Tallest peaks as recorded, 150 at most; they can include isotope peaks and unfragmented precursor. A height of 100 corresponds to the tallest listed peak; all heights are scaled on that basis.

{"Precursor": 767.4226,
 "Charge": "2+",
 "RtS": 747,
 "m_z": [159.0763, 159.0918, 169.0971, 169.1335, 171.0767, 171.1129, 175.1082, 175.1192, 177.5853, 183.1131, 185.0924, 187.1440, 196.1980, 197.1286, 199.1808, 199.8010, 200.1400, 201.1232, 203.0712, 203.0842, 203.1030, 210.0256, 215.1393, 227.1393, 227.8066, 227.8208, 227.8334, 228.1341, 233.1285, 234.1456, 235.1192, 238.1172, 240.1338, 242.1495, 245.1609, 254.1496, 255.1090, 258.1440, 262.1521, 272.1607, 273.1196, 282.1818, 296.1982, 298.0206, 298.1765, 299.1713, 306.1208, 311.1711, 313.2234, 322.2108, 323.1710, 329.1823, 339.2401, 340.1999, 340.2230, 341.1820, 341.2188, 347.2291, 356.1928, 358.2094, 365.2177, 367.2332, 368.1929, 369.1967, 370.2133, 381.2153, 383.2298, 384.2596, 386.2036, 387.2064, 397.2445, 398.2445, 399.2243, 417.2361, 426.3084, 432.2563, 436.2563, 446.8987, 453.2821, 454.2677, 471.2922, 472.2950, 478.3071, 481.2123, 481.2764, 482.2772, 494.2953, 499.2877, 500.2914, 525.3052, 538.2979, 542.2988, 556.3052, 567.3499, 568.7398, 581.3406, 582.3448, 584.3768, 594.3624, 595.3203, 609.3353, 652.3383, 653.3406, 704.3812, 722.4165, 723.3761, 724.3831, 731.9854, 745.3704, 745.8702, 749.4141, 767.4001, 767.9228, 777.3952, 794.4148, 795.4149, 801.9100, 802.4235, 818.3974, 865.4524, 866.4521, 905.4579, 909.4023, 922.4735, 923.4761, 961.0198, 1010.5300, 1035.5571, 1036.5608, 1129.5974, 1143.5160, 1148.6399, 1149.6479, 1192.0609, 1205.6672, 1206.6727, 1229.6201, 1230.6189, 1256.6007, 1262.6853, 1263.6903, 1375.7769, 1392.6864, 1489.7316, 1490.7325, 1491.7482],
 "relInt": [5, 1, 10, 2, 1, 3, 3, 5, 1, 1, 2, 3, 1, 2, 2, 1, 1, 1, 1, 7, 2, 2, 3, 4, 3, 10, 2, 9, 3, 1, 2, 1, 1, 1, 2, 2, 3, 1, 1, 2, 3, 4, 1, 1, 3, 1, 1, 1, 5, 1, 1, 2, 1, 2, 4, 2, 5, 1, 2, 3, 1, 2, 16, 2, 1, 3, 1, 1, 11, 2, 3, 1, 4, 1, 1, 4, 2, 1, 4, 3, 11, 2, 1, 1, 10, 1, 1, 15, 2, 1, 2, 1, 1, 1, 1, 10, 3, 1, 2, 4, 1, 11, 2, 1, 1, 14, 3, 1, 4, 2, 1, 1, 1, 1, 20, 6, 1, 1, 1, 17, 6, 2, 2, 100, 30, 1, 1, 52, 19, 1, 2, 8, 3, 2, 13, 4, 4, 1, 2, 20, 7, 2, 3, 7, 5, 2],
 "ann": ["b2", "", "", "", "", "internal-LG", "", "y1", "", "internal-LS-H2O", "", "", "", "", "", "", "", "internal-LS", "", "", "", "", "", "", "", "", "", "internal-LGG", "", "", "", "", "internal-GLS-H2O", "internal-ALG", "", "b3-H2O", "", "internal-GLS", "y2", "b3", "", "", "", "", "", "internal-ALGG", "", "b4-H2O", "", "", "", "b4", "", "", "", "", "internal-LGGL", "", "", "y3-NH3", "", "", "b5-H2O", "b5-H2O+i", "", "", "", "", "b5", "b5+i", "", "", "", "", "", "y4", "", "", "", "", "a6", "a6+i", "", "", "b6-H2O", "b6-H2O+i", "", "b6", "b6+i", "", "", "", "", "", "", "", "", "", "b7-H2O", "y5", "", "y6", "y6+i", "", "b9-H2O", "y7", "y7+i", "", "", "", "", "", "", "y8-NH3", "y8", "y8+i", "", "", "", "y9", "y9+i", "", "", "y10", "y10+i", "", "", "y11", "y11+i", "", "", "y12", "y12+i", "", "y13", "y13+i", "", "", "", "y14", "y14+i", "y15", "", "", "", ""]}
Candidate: SALGGLIGAAAGYGLSR
Conf.: 99%
Mods: none; Formula: C67H112N20O21; Theoretical neutral mass: 1532.8311 Da; Bonds covered: 14 of 16; Neutral mass: 1532.831 Da
Probable co-eluting peptide: TTITLPALPYGYEDLAPHISK (3+), giving b2 at 203.1030, y2 at 234.1456, y3 at 347.2291, b4 at 417.2361, y5 at 581.3406, y11 at 1229.6201, y12 at 1392.6864, y13 at 1489.7316

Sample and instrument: The sample was digested using trypsin. What were the spectra measured on? Orbitrap Exploris 240.